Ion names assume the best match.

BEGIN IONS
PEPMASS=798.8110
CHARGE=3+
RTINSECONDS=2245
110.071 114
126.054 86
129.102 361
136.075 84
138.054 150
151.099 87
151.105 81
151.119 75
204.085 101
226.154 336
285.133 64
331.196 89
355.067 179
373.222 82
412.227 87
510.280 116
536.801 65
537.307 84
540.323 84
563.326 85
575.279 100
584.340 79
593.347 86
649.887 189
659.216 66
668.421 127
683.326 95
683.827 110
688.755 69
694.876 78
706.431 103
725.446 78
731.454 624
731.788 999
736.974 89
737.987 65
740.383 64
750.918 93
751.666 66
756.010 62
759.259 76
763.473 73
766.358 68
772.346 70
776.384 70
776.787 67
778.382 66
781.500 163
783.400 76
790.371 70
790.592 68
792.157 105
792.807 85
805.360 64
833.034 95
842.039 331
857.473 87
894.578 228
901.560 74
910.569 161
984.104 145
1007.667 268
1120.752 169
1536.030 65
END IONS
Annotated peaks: y4 at 412.227, y5 at 540.323, y6 at 668.421, y7 at 781.500, y8 at 894.578, y9 at 1007.667, y10 at 1120.752, y13^2 at 736.974, y15^2 at 842.039, y16^2 at 910.569, y17^2 at 984.104, y19^3 at 731.454, b5 at 575.279, b13^2 at 750.918, y1-18 at 129.102, y15-18^2 at 833.034, y16-18^2 at 901.560, precursor-18^3 at 792.807, PKF internal at 373.222, PKFH internal at 510.280, PLHSK internal at 563.326, immonium H at 110.071, y19^3+i at 731.788
Interpretation: SDPKFHPLHSKIIIIKKGHAK
Estimated confidence: confident
Modifications: none; Chemical formula: C112H184N32O26; Intensity explained: 56%; Bonds covered: 12 of 20; Protein match: Insulin-like growth factor-binding protein 3 (IGFBP3, P17936); Location: 161-181

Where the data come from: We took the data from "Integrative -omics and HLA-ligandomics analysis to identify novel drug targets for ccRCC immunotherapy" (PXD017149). Organism: Homo sapiens. Experimental condition: material: tumor tissue; clinical group: clear cell renal cell carcinoma; extract: HLA class II peptides (Tü39 and L243 immunoprecipitation). Protease digestion: not performed. The measurements used LTQ Orbitrap as the mass spectrometer and HCD for fragmentation.